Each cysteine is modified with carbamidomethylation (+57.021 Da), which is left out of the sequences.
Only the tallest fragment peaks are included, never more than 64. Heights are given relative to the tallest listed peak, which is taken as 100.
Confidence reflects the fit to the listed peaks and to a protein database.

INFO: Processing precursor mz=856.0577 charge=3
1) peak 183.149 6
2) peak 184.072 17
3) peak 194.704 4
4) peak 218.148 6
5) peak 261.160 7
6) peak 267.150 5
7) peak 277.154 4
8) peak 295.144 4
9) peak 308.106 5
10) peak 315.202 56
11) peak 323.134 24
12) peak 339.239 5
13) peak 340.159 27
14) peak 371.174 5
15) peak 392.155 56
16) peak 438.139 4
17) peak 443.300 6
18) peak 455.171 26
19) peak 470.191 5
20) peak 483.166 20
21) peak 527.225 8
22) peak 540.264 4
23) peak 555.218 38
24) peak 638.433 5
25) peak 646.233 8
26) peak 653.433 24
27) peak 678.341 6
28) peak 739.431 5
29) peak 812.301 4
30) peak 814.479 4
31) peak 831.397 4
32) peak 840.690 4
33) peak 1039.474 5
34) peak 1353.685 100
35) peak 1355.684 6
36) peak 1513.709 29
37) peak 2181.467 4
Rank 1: (-17.03)-QPNCYLFFCPNEEACPLKPAK 90%
Modified residues: cyclisation to pyroglutamate on the N-terminus
Chemical formula: C115H168N28O33S3
Monoisotopic mass: 2565.1491 Da
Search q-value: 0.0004
Taxon: Homo sapiens
Precursor neutral mass: 2565.151 Da
Order not shown by the fragments: Q1-N3, L6-F8, P10-C15, P16-L17, A20-K21
Annotation:
1) peak 183.149 6 [?]
2) peak 184.072 17 [?]
3) peak 194.704 4 [?]
4) peak 218.148 6 [y2+]
5) peak 261.160 7 [int(LF)]
6) peak 267.150 5 [?]
7) peak 277.154 4 [int(YL)]
8) peak 295.144 4 [a3+]
9) peak 308.106 5 [int(FC)]
10) peak 315.202 56 [y3+]
11) peak 323.134 24 [b3+]
12) peak 339.239 5 [int(PLK)]
13) peak 340.159 27 [?]
14) peak 371.174 5 [int(CPL)]
15) peak 392.155 56 [?]
16) peak 438.139 4 [?]
17) peak 443.300 6 [y4+]
18) peak 455.171 26 [a4+]
19) peak 470.191 5 [int(PNEE)]
20) peak 483.166 20 [b4+]
21) peak 527.225 8 [?]
22) peak 540.264 4 [?]
23) peak 555.218 38 [?]
24) peak 638.433 5 [?]
25) peak 646.233 8 [b5+]
26) peak 653.433 24 [y6+]
27) peak 678.341 6 [?]
28) peak 739.431 5 [?]
29) peak 812.301 4 [?]
30) peak 814.479 4 [?]
31) peak 831.397 4 [?]
32) peak 840.690 4 [?]
33) peak 1039.474 5 [?]
34) peak 1353.685 100 [y12+]
35) peak 1355.684 6 [?]
36) peak 1513.709 29 [y13+]
37) peak 2181.467 4 [?]

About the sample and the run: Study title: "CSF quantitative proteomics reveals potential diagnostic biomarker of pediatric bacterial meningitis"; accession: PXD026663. Taxonomy: Homo sapiens. Recorded for this sample: material: cerebrospinal fluid. The digesting enzyme was trypsin. The data come from Q Exactive. Charge deconvolution was applied to those fragments whose charge was readable.